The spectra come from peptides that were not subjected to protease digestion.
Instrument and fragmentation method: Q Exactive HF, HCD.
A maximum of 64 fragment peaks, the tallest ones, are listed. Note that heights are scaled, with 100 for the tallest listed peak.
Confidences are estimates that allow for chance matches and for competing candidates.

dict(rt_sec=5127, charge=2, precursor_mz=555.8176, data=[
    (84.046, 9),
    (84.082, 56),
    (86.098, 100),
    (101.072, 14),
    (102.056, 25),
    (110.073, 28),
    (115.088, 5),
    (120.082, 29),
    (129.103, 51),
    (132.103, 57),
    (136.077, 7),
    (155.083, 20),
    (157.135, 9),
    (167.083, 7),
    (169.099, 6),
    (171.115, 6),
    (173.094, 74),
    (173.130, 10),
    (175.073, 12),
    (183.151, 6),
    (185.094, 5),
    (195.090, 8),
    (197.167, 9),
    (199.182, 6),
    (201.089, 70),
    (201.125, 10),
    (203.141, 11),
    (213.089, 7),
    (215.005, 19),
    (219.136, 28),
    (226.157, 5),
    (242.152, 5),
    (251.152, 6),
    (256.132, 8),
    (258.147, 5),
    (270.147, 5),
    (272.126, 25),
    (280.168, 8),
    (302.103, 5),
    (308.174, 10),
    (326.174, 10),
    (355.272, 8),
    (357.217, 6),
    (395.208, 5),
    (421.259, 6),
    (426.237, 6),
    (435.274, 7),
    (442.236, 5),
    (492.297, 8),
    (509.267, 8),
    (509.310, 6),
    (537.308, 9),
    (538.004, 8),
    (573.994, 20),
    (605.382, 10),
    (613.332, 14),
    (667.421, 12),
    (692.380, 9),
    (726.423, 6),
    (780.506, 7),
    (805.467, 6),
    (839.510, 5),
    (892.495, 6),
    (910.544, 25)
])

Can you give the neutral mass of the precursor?
(m/z − 1.00728) × 2 = 1109.621 Da.

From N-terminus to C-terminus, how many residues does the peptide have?
It contains 11 residues.

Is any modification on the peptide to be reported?
No, none to report.

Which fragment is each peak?
84.046 [imm(E-H2O)]; 86.098 [imm(L/I)]; 102.056 [imm(E)]; 110.073 [imm(H)]; 132.103 [y1]; 171.115 [int GL]; 173.094 [a2]; 175.073 [int SS]; 195.090 [int HG]; 201.089 [b2]; 201.125 [y2-H2O]; 219.136 [y2]; 251.152 [int IH]; 258.147 [int GLS]; 272.126 [b3]; 308.174 [int IHG]; 395.208 [int HGLS]; 421.259 [int IIHG]; 435.274 [int AIIH]; 613.332 [y6]; 692.380 [b7]; 726.423 [y7]; 805.467 [b8]; 839.510 [y8]; 892.495 [b9]; 910.544 [y9]

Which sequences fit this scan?
AEAIIHGLSSL - confident, 99%

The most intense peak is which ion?
The m/z 86.098 peak is imm(L/I), meaning the immonium ion of leucine or isoleucine.

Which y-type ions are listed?
y1, y2, y6, y7, y8 and y9.

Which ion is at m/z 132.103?
m/z 132.103, ion y1, the last residue (L), charge 1+.

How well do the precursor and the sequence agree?
m/z calculated: 555.8113. Resulting error: +11.3 ppm.